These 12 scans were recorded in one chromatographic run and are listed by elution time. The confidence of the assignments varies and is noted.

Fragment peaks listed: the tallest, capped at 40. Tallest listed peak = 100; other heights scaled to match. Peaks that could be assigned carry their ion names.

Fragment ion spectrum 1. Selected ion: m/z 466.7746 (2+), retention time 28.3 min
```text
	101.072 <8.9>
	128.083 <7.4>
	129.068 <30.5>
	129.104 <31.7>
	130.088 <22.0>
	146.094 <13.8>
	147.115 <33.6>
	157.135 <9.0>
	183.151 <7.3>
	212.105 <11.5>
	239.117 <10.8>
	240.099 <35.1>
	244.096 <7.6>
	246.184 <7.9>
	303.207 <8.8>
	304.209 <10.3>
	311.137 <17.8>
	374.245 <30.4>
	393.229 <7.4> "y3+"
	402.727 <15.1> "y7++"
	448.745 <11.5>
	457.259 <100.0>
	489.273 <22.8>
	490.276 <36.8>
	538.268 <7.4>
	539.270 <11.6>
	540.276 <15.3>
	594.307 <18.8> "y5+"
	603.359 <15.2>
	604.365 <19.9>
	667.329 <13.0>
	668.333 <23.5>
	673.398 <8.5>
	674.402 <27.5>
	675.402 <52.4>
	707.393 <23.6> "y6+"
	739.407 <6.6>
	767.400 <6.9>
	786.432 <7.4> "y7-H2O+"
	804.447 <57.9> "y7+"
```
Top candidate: KPLNSFAR
Estimated confidence: 99%
Further peaks fit a co-eluting peptide: QQAIDAGVK, 2+, precursor 465.26. Ions: y1+ 147.115, y2+ 246.184, y3+ 303.207, y4+ 374.245, y5+ 489.273, y7+ 673.398

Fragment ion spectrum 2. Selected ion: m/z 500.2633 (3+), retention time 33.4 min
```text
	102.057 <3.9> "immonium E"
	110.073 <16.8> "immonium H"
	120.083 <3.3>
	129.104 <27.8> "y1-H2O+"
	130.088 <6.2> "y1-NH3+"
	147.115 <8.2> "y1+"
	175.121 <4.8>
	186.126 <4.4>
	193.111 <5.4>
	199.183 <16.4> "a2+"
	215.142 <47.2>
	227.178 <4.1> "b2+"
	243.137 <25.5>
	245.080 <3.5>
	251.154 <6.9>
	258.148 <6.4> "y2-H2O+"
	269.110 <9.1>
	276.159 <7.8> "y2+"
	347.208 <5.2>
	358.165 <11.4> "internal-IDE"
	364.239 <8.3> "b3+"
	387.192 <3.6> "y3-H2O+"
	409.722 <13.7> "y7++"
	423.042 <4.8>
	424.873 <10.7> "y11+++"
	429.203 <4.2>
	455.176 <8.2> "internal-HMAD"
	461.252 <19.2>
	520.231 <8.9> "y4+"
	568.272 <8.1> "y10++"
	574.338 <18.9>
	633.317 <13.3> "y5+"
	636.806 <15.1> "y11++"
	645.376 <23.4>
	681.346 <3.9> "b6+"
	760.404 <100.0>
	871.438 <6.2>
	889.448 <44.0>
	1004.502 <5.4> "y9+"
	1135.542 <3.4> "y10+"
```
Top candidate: ILHMADGKIDEEK
Estimated confidence: 99%

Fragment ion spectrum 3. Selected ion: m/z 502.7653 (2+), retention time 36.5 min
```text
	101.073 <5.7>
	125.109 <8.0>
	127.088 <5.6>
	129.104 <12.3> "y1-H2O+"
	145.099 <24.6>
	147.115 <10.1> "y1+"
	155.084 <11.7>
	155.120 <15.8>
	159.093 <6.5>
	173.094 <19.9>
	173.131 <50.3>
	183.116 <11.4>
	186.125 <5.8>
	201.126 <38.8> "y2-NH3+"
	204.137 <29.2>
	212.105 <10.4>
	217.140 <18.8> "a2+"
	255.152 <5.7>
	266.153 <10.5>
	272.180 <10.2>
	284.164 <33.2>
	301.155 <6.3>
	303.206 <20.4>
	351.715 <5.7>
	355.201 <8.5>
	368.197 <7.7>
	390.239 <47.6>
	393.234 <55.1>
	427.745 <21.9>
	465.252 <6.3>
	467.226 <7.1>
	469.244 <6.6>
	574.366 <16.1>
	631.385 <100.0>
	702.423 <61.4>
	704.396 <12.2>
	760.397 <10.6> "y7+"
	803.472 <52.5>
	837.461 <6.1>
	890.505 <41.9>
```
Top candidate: MLAEIDNAK
Estimated confidence: 90%

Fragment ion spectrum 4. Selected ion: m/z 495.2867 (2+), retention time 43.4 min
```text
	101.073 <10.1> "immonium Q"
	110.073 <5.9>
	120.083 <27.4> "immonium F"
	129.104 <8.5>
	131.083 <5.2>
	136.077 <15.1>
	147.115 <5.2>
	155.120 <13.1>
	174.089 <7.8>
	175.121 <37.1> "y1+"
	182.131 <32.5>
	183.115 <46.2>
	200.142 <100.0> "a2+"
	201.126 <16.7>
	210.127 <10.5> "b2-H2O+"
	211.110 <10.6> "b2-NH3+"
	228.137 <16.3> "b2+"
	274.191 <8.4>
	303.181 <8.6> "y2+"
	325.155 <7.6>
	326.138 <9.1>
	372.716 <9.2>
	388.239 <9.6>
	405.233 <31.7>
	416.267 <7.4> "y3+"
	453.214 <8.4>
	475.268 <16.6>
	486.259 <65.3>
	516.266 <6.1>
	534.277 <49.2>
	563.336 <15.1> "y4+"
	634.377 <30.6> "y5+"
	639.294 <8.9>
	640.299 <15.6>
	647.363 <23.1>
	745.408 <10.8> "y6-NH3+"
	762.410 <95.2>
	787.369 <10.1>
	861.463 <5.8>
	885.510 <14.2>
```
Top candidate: NIQAFIQR
Estimated confidence: 99%
Further peaks fit a co-eluting peptide: QVDLEMVR, 2+, precursor 495.26. Ions: y2+ 274.191, y3+ 405.233, y4+ 534.277, y5+ 647.363, y7+ 861.463

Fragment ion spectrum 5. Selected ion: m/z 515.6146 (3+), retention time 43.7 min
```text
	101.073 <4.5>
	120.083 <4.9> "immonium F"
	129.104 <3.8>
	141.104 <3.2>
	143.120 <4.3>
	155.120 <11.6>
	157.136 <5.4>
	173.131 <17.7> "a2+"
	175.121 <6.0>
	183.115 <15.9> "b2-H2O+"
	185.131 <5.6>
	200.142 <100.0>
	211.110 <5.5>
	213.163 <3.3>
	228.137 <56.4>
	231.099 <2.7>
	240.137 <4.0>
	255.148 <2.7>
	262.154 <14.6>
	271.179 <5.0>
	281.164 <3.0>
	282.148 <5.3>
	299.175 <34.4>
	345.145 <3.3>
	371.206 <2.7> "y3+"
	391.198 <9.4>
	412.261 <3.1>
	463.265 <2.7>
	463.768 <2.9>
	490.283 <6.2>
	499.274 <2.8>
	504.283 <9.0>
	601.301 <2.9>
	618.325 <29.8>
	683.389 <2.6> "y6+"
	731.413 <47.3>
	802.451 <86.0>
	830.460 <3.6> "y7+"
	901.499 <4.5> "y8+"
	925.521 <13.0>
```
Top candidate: TVTENVAFALQHSK
Estimated confidence: 90%

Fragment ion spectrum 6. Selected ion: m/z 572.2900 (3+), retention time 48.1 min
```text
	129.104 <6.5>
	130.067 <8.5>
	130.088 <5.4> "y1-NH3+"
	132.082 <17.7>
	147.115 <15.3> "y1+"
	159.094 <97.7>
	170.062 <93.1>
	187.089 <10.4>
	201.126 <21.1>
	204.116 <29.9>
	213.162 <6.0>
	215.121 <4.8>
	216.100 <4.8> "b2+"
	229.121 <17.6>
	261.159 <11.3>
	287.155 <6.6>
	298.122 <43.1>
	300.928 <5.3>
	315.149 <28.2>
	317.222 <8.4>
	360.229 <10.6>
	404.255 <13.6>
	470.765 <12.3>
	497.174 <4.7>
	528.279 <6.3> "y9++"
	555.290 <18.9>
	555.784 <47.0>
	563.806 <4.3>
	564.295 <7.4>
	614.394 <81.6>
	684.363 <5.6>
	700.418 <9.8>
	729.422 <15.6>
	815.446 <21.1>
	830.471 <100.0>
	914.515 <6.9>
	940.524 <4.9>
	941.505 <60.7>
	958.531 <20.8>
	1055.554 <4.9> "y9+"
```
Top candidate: NTAIMEPMMDHVVVK
Estimated confidence: 60%

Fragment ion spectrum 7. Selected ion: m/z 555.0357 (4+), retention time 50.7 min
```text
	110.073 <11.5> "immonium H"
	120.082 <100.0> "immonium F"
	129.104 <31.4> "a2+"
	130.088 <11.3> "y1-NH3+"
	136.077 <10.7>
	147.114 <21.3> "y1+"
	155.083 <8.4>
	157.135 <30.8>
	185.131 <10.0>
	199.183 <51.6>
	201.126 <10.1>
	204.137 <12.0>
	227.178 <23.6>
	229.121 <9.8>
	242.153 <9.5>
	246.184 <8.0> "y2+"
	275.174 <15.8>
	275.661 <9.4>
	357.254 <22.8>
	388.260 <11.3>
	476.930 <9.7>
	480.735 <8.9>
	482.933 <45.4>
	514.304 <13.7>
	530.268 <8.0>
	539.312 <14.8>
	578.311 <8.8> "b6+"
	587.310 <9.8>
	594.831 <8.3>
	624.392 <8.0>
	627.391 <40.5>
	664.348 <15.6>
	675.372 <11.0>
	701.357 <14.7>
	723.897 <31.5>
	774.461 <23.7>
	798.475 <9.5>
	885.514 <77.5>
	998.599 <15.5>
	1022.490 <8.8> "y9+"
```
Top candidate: VGGHNLFDNLKDQDGFDVVK
Estimated confidence: 60%

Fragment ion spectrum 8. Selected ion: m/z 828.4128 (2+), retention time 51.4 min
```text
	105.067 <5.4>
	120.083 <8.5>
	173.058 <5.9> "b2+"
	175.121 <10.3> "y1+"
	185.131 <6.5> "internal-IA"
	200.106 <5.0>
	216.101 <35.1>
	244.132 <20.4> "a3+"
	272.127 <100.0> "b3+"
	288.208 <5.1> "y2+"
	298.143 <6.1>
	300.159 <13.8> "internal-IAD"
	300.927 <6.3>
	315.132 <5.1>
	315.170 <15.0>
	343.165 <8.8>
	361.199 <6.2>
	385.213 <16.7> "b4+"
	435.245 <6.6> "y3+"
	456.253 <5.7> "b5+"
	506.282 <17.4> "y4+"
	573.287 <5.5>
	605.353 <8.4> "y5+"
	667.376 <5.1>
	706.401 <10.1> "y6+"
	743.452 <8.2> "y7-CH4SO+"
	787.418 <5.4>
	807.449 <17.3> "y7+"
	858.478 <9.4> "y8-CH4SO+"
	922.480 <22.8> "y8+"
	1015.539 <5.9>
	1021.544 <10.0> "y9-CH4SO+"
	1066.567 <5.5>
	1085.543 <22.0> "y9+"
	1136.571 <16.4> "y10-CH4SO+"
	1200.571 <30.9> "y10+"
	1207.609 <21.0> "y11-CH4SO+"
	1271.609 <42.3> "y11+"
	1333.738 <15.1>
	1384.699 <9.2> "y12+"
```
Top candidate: DGVIADYDTTVAM[Oxidation]IR
Estimated confidence: 99%

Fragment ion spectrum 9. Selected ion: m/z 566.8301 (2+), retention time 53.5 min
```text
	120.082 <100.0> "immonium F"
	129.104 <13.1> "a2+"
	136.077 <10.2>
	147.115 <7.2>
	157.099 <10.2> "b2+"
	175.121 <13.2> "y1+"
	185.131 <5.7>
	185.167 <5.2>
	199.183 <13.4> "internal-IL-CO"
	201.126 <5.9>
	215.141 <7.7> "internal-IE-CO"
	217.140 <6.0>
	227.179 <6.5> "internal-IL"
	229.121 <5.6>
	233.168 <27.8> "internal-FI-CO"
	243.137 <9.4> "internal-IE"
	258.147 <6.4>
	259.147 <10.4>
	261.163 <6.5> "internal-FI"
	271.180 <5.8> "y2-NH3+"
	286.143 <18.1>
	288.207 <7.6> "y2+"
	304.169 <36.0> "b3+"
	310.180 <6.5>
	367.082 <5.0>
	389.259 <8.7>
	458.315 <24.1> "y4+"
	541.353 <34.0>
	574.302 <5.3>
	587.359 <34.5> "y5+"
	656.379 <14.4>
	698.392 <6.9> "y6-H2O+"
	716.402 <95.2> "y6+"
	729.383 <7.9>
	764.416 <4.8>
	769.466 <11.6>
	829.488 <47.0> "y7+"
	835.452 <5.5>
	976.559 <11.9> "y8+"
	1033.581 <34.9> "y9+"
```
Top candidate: VGFIEEGILR
Estimated confidence: 99%

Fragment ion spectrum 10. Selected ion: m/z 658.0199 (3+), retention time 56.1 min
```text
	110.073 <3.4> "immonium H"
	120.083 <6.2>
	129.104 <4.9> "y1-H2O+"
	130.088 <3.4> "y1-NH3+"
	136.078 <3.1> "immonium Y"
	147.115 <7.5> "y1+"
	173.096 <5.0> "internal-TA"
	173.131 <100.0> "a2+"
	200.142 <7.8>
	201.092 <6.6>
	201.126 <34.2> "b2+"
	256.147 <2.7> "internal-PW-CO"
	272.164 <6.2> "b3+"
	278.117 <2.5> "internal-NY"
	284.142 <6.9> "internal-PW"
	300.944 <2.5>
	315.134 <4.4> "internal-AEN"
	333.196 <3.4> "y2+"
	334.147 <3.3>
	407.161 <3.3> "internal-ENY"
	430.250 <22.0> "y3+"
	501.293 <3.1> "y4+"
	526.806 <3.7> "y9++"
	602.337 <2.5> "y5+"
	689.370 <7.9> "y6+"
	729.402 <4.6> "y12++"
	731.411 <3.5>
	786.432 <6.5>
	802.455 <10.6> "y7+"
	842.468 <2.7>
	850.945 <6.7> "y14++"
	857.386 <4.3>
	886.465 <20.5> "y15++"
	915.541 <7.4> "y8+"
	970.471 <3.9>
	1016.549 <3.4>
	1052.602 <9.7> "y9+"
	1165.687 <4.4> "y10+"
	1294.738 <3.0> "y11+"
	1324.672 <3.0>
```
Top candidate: SLAENYELHILSTAPWK
Estimated confidence: 99%

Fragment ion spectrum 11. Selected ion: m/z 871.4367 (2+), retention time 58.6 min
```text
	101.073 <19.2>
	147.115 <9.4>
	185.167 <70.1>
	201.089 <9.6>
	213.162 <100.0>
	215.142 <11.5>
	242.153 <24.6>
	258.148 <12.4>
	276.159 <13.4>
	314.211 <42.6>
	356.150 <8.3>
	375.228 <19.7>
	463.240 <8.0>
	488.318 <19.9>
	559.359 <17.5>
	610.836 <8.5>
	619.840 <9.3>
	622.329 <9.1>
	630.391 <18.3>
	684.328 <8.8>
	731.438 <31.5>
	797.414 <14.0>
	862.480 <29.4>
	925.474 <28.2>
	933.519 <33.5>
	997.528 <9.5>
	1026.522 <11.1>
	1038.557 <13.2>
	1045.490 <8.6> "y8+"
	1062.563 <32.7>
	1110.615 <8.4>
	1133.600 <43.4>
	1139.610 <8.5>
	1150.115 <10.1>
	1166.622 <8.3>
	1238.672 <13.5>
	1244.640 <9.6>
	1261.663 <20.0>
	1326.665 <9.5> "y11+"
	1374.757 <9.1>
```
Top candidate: MGLNPALVYDMYAQR
Estimated confidence: 60%

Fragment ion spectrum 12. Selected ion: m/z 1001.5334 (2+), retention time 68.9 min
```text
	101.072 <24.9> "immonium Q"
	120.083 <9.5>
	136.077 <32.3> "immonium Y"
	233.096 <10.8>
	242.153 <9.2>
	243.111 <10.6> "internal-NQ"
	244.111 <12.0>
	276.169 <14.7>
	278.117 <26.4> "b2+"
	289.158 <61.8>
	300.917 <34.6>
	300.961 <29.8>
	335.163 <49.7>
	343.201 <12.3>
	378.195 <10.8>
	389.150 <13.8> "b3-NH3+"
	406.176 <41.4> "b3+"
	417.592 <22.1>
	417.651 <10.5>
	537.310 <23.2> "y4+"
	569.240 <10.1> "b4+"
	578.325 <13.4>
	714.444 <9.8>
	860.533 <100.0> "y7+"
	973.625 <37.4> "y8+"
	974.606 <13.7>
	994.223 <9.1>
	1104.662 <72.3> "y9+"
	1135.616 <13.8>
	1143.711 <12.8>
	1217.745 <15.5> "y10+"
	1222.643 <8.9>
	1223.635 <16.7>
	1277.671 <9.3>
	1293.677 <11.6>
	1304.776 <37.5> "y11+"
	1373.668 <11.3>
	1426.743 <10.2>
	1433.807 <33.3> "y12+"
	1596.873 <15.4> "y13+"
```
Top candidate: YNQYESIMLPLINYLK
Estimated confidence: 99%

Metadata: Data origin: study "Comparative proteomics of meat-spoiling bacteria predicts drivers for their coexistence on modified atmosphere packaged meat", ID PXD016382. Experimental condition: material: bacterial cells; medium: meat simulation medium; time: exponential growth phase. The peptides result from digestion with trypsin. Run on Q Exactive HF-X, fragmented with HCD.